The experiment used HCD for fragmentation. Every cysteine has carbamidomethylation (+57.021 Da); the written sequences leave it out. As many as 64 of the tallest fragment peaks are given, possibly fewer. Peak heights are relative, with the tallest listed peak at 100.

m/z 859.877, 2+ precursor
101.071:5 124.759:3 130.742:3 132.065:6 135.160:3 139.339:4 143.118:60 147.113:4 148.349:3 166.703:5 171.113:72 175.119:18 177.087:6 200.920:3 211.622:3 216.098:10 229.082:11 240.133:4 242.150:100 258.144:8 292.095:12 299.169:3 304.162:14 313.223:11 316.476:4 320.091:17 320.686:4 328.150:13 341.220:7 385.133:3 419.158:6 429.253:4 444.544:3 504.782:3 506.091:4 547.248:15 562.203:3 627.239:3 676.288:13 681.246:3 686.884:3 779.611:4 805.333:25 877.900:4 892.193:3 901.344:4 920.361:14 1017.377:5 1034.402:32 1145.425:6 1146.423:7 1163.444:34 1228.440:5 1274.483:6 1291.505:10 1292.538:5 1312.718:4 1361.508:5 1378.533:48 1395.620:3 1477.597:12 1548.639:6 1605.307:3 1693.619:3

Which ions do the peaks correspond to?
175.119 (y1), 304.162 (y2), 547.248 (y4), 676.288 (y5), 805.333 (y6), 920.361 (y7), 1034.402 (y8), 1163.444 (y9), 1291.505 (y10), 1378.533 (y11), 1477.597 (y12), 1548.639 (y13), 171.113 (b2), 242.150 (b3), 341.220 (b4), 1017.377 (y8-NH3), 1145.425 (y9-H2O), 1146.423 (y9-NH3), 1274.483 (y10-NH3), 1361.508 (y11-NH3), 143.118 (a2), 313.223 (a4), 216.098 (internal SQ), 240.133 (internal AVS-H2O), 258.144 (internal AVS), 101.071 (immonium Q)

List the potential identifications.
1. AVAVSQENDEENEER (99%)

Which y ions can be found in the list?
y1, y2, y4, y5, y6, y7, y8, y9, y10, y11, y12 and y13.

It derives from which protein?
Peptidylprolyl isomerase domain and WD repeat-containing protein 1 (PPWD1, Q96BP3), residues 35 to 49.

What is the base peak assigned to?
The signal at m/z 242.150 is annotated b3: the first 3 residues (AVA), charge 1+.